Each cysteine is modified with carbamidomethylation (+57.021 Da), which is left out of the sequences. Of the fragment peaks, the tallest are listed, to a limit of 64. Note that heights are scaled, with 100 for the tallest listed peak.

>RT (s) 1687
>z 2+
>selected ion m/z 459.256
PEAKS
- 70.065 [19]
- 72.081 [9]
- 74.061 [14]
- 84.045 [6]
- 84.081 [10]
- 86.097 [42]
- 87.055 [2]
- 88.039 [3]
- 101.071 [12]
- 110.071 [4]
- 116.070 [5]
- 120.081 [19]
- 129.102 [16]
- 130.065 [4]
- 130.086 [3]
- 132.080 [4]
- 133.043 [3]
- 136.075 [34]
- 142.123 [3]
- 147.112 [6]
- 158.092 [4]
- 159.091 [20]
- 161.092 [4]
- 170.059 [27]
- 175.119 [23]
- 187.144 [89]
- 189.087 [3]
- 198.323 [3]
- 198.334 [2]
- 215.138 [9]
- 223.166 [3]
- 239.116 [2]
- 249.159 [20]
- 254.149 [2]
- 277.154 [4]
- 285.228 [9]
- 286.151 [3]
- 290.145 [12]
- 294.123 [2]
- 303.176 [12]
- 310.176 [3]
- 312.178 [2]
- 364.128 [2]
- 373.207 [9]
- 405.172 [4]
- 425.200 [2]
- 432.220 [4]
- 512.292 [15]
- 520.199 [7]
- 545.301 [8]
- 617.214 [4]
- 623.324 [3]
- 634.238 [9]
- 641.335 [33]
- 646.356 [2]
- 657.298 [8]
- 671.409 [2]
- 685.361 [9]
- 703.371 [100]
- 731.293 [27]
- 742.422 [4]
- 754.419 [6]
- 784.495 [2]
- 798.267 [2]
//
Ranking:
  TIGTLEQR 99%
PTMs: none | Share of listed intensity explained: 47% | Bond coverage: 6 of 7 | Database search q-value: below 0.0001 | Neutral mass: 916.497 Da | Stretches of unproven order: T1-I2
Fragment ions: y6 = 703.37 | a2 = 187.14 | immonium L/I = 86.10 | y1 = 175.12 | a1 = 74.06 | immonium Q = 101.07 | y2 = 303.18 | b2 = 215.14 | y6-H2O = 685.36 | b4 = 373.21 | y4 = 545.30 | immonium E-H2O = 84.05 | y1-NH3 = 158.09 | y3 = 432.22 | y2-NH3 = 286.15 | y5 = 646.36 | b3-H2O = 254.15
Probable co-eluting peptide: WPNDDDR (2+, m/z 459.19): y2 = 290.15 | y3 = 405.17 | y4 = 520.20 | y5 = 634.24 | y6 = 731.29

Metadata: The sample is from Schistosoma mansoni. The sample: material: esophageal fragment of adult worm; time: adult, 45 days after mouse infection. The protease here was trypsin. Acquisition instrument: Q Exactive HF.